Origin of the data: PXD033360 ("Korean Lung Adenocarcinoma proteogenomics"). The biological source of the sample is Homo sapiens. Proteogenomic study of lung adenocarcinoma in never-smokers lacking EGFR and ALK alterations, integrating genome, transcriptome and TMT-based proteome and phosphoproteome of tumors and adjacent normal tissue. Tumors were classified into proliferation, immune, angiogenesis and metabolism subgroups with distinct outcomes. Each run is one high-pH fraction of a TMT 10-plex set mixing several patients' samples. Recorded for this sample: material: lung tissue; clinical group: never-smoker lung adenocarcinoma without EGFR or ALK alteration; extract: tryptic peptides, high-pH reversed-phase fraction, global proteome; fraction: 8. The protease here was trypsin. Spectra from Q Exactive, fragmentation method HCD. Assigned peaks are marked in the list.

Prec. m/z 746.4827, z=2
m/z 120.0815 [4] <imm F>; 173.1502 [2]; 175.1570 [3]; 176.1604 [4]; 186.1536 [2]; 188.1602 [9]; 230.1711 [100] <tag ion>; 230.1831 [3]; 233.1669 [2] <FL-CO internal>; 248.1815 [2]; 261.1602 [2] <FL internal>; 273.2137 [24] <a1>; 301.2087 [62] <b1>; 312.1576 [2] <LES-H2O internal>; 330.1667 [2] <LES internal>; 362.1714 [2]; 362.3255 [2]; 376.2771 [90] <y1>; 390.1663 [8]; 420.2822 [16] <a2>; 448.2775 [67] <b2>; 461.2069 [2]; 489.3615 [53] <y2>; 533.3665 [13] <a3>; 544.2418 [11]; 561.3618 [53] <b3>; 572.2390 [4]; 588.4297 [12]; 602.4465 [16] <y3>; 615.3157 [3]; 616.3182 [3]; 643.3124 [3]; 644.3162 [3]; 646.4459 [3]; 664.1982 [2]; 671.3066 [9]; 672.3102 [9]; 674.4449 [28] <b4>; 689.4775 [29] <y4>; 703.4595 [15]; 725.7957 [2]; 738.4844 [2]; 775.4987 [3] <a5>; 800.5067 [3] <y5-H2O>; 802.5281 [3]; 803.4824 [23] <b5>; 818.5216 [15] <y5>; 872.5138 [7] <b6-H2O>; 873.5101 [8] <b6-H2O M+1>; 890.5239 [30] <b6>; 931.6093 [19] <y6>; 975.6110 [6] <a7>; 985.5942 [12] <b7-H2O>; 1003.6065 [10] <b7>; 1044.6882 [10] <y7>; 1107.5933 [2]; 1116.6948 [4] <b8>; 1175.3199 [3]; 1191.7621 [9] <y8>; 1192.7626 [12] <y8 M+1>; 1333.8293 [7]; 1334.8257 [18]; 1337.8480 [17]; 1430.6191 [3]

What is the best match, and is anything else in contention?
1. (tmt)-AFLLESLLK(tmt) (confidence 0.99)

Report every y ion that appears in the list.
y1, y2, y3, y4, y5, y6, y7 and y8.